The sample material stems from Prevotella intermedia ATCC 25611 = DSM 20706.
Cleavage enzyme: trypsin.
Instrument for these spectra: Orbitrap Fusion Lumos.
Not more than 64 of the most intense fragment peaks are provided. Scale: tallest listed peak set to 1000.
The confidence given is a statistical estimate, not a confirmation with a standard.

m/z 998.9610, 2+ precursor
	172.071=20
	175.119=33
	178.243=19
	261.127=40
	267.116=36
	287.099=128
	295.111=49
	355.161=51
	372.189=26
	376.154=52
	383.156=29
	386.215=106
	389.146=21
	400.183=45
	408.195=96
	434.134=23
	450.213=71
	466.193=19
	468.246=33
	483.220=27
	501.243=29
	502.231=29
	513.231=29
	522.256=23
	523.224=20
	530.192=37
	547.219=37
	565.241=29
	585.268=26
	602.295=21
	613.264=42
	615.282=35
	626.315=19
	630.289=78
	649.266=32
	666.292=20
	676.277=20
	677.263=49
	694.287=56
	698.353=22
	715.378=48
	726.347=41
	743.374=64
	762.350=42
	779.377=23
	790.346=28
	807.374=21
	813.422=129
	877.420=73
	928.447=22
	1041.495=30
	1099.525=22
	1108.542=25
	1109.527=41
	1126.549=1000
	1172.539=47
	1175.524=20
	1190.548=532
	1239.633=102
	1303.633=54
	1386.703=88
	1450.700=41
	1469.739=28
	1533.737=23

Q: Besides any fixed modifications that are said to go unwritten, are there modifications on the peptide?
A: Yes; oxidation on M5 and oxidation on M16.

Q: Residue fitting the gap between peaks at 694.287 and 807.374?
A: Measured gap 113.087 versus residue mass 113.084: a match to leucine or isoleucine (L/I).

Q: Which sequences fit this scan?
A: GNDLM(+15.99)FIPTDAQIDQM(+15.99)R
How sure: confident, 99%
Alternatives: none

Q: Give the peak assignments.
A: b2 (172.071), y1 (175.119), b3 (287.099), a4 (372.189), internal DLM(+15.99) (376.154), b4-17 (383.156), y3-64 (386.215), b4 (400.183), internal LM(+15.99)F (408.195), y3 (450.213), b5-64 (483.220), y4-64 (501.243), internal PTDAQ (513.231), internal DLM(+15.99)F (523.224), b5-17 (530.192), b5 (547.219), y4 (565.241), internal PTDAQI (626.315), b6-64 (630.289), a6 (666.292), b6-18 (676.277), b6-17 (677.263), b6 (694.287), b7-64 (743.374), a7 (779.377), b7-17 (790.346), b7 (807.374), y7-64 (813.422), y7 (877.420), y8-64 (928.447), y10-64 (1126.549), y10-18 (1172.539), y10 (1190.548), y11-64 (1239.633), y11 (1303.633), y12-64 (1386.703), y12 (1450.700), y13-64 (1533.737)

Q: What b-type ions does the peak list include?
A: b2, b3, b4, b5, b6 and b7.

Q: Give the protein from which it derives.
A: Cell envelope biogenesis protein OmpA (CTM62_09110, A0A2D3L8F9), residues 915 to 931; the same sequence is also encoded elsewhere (other genes: 11).